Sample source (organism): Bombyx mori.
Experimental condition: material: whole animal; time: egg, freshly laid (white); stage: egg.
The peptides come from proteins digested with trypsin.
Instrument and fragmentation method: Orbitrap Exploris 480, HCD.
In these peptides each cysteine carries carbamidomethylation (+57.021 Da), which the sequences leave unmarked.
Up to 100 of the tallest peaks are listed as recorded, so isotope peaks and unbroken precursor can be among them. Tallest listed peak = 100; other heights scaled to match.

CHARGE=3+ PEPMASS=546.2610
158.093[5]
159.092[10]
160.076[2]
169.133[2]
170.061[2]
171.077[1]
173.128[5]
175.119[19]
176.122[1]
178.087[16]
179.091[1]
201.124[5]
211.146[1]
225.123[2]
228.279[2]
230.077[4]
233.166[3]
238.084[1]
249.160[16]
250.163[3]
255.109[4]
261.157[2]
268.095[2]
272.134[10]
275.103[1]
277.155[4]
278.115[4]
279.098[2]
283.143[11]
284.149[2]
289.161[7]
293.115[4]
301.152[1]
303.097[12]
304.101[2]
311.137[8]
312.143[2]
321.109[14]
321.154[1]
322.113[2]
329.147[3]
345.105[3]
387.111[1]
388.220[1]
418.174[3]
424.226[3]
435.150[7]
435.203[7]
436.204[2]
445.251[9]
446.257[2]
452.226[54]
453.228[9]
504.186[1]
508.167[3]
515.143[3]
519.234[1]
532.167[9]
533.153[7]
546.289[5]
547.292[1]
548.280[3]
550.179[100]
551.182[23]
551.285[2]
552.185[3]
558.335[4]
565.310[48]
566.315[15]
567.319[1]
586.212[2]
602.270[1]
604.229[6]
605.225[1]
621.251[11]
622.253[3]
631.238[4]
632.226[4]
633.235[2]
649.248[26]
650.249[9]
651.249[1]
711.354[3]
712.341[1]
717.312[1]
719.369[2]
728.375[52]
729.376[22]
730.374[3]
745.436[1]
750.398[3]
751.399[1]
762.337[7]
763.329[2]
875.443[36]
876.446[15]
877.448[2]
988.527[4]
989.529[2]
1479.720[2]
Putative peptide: [+42.0106]-YDNDVLFYIYNR [medium, 75%]
Ion assignments: y_1-17 158.093 | y_1 175.119 | y_1 M+1 176.122 | a_1 178.087 | a_1 M+1 179.091 | int DN 230.077 | int YI-28 249.160 | int YI-28 M+1 250.163 | y_2-17 272.134 | int YI 277.155 | int YN 278.115 | int FY-28 283.143 | int FY-28 M+1 284.149 | y_2 289.161 | a_2 293.115 | b_2-18 303.097 | b_2-18 M+1 304.101 | int FY 311.137 | int FY M+1 312.143 | b_2 321.109 | b_2 M+1 322.113 | int NDV 329.147 | int DND 345.105 | int LFY 424.226 | b_3 435.150 | y_3-17 435.203 | y_3-17 M+1 436.204 | y_3 452.226 | y_3 M+1 453.228 | b_4-18 532.167 | b_4-17 533.153 | y_4-17 548.280 | b_4 550.179 | b_4 M+1 551.182 | b_4 M+2 552.185 | y_4 565.310 | y_4 M+1 566.315 | y_4 M+2 567.319 | a_5 621.251 | a_5 M+1 622.253 | b_5-18 631.238 | b_5-17 632.226 | b_5-17 M+1 633.235 | b_5 649.248 | b_5 M+1 650.249 | b_5 M+2 651.249 | y_5-17 711.354 | y_5 728.375 | y_5 M+1 729.376 | y_5 M+2 730.374 | b_6 762.337 | y_6 875.443 | y_6 M+1 876.446 | y_6 M+2 877.448 | y_7 988.527 | y_7 M+1 989.529